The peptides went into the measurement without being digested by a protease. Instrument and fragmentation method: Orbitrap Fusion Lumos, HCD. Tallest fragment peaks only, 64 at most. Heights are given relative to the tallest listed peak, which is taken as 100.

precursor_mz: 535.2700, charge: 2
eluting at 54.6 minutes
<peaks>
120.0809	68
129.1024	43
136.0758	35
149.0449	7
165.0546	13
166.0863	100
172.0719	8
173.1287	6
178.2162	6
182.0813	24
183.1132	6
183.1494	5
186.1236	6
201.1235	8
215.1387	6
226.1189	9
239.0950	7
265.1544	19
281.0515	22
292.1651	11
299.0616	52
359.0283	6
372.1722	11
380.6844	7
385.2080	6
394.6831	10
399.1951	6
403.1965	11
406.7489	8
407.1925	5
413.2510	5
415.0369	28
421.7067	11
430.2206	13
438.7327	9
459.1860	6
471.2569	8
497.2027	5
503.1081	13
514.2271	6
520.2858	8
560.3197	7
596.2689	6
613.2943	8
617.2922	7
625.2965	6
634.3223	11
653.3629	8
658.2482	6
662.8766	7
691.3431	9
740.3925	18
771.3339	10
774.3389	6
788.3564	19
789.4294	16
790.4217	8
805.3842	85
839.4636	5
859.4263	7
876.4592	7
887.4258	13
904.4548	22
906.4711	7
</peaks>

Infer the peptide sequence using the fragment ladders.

Neutral precursor mass: 1068.525 Da, from m/z 535.2700 at charge 2+.

y ions, from the C-terminus, starting at water plus a proton (19.018):
y1 166.0863: +147.0685 = F
y2 265.1544: +99.0681 = V
y(n) 906.4711: +641.3167 = an unassigned stretch
Going from the last y ion to the whole peptide (MH+): 163.06 = Y

The b series goes from the N-terminus, and its starting value is a proton (1.007):
b2 292.1651: +291.1578 = possibly K + Y (order not shown)
b3 407.1925: +115.0274 = D
b5 634.3223: +227.1298 = possibly A + R, or L/I + N, or Q + V (order not shown)
b6 691.3431: +57.0208 = G
b7 805.3842: +114.0411 = N
b8 904.4548: +99.0706 = V
Step from the last b ion to MH+ less water: 147.07 = F

b 292.1651 plus y 906.4711 differs from the neutral mass plus two protons by 128.10 = K

So far the sequence reads YKD{227.1298}GNVF, with masses in place of the unread parts.

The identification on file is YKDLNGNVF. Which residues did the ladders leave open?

LN weighs 227.127, for the gap of 227.1298.
The whole peptide comes to 1068.524 Da, against 1068.525 measured.

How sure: 0.99
Fragment ions:
120.0809,immonium F
136.0758,immonium Y
166.0863,y1
172.0719,int. NG
265.1544,y2
292.1651,b2
394.6831,b7-NH3++
403.1965,b7++
407.1925,b3
471.2569,int. KDLN
617.2922,b5-NH3
634.3223,b5
691.3431,b6
788.3564,b7-NH3
805.3842,b7
876.4592,a8
887.4258,b8-NH3
904.4548,b8
906.4711,y8